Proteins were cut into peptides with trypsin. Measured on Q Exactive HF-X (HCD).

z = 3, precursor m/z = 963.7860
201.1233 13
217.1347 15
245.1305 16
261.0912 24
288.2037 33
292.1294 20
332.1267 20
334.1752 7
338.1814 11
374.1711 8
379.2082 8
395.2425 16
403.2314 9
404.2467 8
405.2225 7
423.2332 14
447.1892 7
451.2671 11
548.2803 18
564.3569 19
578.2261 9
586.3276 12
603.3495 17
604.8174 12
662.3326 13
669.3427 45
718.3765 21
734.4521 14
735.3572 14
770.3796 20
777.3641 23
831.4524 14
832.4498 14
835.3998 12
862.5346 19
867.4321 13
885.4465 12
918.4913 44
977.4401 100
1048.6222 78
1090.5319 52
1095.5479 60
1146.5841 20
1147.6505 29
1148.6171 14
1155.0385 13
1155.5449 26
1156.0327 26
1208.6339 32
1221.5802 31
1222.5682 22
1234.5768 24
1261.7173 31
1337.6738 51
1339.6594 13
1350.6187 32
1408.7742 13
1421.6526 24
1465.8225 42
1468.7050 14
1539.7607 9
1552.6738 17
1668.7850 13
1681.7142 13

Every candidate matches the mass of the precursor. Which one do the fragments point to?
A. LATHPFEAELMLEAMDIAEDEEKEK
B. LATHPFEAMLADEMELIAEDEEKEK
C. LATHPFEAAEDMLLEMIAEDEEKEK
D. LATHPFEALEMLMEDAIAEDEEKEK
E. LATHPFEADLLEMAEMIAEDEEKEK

Best fit: E

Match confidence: confident
Fragment ions: 404.2467 y3 | 662.3326 y5 | 777.3641 y6 | 977.4401 y8 | 1090.5319 y9 | 1221.5802 y10 | 1350.6187 y11 | 1421.6526 y12 | 1552.6738 y13 | 1681.7142 y14 | 423.2332 b4 | 334.1752 b6^2+ | 867.4321 b8 | 1095.5479 b10 | 548.2803 b10^2+ | 1208.6339 b11 | 604.8174 b11^2+ | 1337.6738 b12 | 669.3427 b12^2+ | 1468.7050 b13 | 1539.7607 b14 | 770.3796 b14^2+ | 1668.7850 b15 | 405.2225 b4-18 | 1234.5768 b22-18^2+ | 395.2425 a4 | 217.1347 int. PF-28 | 245.1305 int. PF | 261.0912 int. EM | 332.1267 int. EMA | 374.1711 int. PFE